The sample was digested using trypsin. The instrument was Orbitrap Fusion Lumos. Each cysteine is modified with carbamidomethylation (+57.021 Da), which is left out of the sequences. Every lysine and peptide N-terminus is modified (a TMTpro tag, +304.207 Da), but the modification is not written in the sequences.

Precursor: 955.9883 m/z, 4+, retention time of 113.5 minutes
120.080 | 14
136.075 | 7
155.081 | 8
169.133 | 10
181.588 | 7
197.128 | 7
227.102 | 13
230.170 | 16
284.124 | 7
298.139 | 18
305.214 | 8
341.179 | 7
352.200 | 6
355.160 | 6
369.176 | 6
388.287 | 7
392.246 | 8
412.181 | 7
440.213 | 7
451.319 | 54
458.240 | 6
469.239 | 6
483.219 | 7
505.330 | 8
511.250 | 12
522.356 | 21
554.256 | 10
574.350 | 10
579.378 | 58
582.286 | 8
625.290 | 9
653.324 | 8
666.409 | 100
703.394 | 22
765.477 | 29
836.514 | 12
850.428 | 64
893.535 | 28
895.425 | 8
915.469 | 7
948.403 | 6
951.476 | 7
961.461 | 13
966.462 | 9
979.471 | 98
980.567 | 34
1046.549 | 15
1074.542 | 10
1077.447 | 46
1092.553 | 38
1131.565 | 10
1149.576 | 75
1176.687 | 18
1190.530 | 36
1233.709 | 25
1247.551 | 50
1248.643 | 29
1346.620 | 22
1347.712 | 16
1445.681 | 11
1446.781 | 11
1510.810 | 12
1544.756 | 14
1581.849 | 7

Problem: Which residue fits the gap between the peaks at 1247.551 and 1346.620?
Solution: The observed gap, 99.069, agrees with the residue mass of valine (V), 99.068.

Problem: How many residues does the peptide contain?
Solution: Its length is 35 residues.

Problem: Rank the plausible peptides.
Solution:
  SLS[+79.9663]EM[+15.9949]ELGVVVGGPEAAAAAAGGYGPVSGAVSGAK, 0.99

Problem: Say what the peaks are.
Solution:
| m/z | ion |
|---|---|
| 666.409 | y4 |
| 979.471 | b6-H3PO4 |
| 1149.576 | b8-H3PO4 |
| 850.428 | b5-H3PO4 |
| 579.378 | y3 |
| 451.319 | y1 |
| 1247.551 | b8 |
| 1077.447 | b6 |
| 1092.553 | b7-H3PO4 |
| 1190.530 | b7 |
| 980.567 | y8 |
| 765.477 | y5 |
| 1248.643 | b9-H3PO4 |
| 893.535 | y7 |
| 1233.709 | y11 |
| 1346.620 | b9 |
| 703.394 | b4-H3PO4 |
| 522.356 | y2 |
| 298.139 | int. PEA |
| 1176.687 | y10 |
| 1347.712 | b10-H3PO4 |
| 1544.756 | b11 |
| 227.102 | int. PE |
| 1510.810 | y14 |
| 836.514 | y6 |
| 511.250 | int. PEAAAA |
| 1446.781 | b11-H3PO4 |
| 1445.681 | b10 |
| 574.350 | b3-H3PO4 |
| 169.133 | int. PV-CO |
| 505.330 | b2 |
| 305.214 | tag ion |
| 155.081 | int. GP |
| 392.246 | b1 |
| 284.124 | int. GPE |
| 341.179 | int. GPVS |
| 951.476 | parent-H2O(4+) |
| 1581.849 | y15 |
| 440.213 | int. PEAAA |
| 197.128 | int. PV |
| 136.075 | immonium Y |
| 369.176 | int. PEAA |
| 948.403 | b5 |
| 355.160 | int. GPEA |

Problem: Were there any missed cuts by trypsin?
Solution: Zero missed sites.